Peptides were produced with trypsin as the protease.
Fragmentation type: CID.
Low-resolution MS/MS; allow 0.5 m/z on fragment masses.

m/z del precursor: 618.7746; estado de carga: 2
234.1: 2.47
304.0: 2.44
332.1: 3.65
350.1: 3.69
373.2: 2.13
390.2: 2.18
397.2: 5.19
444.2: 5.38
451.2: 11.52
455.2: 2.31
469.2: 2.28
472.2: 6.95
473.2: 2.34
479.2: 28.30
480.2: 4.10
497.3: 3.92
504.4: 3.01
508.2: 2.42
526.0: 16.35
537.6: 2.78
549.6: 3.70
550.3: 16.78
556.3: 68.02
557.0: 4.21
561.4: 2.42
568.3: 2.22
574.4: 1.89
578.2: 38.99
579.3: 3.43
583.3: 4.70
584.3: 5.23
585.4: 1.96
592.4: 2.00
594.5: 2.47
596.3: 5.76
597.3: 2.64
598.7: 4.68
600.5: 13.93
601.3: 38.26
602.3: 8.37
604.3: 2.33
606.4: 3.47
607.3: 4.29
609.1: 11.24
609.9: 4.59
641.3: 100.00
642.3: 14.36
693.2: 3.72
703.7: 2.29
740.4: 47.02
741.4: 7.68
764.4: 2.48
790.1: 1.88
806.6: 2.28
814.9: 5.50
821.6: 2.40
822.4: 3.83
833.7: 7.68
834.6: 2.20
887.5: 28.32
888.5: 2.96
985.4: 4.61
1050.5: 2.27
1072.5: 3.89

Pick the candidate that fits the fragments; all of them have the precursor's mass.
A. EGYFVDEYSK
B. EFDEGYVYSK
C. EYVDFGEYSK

A.

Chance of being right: 99%
Peaks accounted for:
- 234.1: y2
- 332.1: b3-H2O
- 350.1: b3
- 397.2: y3
- 469.2: a4
- 479.2: b4-H2O
- 480.2: b4-H2O iso1
- 497.3: b4
- 508.2: y4-H2O
- 526.0: y8^2
- 568.3: a5
- 578.2: b5-H2O
- 579.3: b5-H2O iso1
- 596.3: b5
- 597.3: b5 iso1
- 641.3: y5
- 642.3: y5 iso1
- 740.4: y6
- 741.4: y6 iso1
- 822.4: b7-H2O
- 887.5: y7
- 888.5: y7 iso1
- 985.4: b8-H2O
- 1050.5: y8
- 1072.5: b9-H2O